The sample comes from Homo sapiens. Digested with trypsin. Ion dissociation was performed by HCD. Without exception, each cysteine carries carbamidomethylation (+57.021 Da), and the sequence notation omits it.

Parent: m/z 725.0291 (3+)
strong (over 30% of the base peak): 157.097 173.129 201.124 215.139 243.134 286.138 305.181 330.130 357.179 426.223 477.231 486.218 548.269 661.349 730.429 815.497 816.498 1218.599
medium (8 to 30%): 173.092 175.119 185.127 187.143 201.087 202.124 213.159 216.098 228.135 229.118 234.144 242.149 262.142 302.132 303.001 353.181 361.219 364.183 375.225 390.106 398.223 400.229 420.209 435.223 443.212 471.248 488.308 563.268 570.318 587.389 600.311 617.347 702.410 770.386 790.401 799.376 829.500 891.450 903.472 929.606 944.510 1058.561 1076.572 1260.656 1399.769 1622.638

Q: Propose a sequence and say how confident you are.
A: [+43.0058]-IEAELQDICNDVLELLDK
Match probability: 99%

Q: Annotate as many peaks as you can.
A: 157.097: b1; 262.142: y2; 286.138: b2; 330.130: int. EAE; 357.179: b3; 375.225: y3; 390.106: int. CND; 443.212: int. EAEL; 486.218: b4; 488.308: y4; 617.347: y5; 730.429: y6; 829.500: y7; 1058.561: y9; 1218.599: y10

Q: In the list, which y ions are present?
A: y2, y3, y4, y5, y6, y7, y9 and y10.

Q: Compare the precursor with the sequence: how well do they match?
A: The m/z calculates to 725.0279, so the error is +1.6 ppm.

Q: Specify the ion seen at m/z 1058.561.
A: You are looking at y9 at m/z 1058.561, which corresponds to the last 9 residues (NDVLELLDK), charge 1+.

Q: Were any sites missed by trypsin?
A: There are none.